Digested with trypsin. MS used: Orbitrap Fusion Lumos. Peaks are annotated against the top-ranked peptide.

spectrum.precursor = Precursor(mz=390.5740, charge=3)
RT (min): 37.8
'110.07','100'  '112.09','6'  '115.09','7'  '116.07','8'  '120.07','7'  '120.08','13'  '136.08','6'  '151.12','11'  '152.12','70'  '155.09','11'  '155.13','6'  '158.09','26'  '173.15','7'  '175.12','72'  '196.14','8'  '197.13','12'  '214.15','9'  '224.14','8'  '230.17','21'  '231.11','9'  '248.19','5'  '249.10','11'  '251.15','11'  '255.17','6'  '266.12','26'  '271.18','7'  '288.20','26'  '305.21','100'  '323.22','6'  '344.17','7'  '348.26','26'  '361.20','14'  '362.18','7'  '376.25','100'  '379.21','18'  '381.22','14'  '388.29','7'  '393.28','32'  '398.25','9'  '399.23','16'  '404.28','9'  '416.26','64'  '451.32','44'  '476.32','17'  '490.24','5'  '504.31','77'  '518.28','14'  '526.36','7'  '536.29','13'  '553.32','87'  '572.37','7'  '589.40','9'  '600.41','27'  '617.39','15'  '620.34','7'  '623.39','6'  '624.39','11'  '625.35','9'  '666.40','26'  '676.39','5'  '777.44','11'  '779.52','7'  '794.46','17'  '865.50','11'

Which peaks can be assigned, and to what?
175.12 is y1 +R, 288.20 is y2 +L, 416.26 is y3 +Q, 553.32 is y4 +H, 666.40 is y5 +L, 794.46 is y6 +Q, 376.25 is b1 +[TMTpro]-A, 504.31 is b2 +Q, 617.39 is b3 +L, 158.09 is y1-NH3, 271.18 is y2-NH3, 398.25 is y3-H2O, 399.23 is y3-NH3, 536.29 is y4-NH3, 777.44 is y6-NH3, 348.26 is a1, 476.32 is a2, 589.40 is a3, 251.15 is LH internal, 266.12 is HQ internal, 379.21 is QLH internal, 110.07 is immonium H, 112.09 is immonium R-NH3, 305.21 is cleaved tag

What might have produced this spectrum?
[TMTpro]-AQLHQLR
Confidence: 0.99
Other contenders: none in contention

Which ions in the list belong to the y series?
y1, y2, y3, y4, y5 and y6.

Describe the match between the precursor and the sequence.
The theoretical m/z is 390.5740, which gives an error of 0.0 ppm.

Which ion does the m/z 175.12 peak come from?
The ion y1 accounts for m/z 175.12: the last residue (R), charge 1+.

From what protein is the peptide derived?
V-type proton ATPase subunit a (Tcirg1, Q91W06), residues 120 to 126.